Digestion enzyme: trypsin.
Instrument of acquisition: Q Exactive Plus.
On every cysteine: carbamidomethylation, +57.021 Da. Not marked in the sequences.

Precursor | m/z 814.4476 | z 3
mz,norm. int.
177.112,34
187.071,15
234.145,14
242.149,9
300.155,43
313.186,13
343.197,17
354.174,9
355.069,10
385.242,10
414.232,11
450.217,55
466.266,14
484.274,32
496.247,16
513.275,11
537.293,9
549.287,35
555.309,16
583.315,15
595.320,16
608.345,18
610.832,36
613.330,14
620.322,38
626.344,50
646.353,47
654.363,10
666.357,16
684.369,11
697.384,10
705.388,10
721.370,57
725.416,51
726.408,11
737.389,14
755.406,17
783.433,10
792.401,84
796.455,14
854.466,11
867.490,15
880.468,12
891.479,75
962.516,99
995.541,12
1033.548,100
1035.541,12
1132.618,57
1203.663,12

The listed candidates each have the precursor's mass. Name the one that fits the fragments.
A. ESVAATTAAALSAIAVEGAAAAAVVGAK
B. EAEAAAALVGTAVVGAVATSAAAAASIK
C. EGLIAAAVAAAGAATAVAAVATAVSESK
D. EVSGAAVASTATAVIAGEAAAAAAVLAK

C
b and y ions matched to peaks: 0 for A, 0 for B, 20 for C and 0 for D.

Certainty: 98%
Peak annotations: 187.071 (b2), 234.145 (y2), 242.149 (int. AAV), 300.155 (b3), 313.186 (int. AAAV), 343.197 (int. ATAV), 450.217 (y4), 466.266 (b5-H2O), 484.274 (b5), 537.293 (b6-H2O), 549.287 (y5), 555.309 (b6), 608.345 (b7-H2O), 620.322 (y6), 626.344 (b7), 721.370 (y7), 725.416 (b8), 792.401 (y8), 796.455 (b9), 867.490 (b10), 891.479 (y9), 962.516 (y10), 995.541 (b12), 1033.548 (y11), 1132.618 (y12), 1203.663 (y13)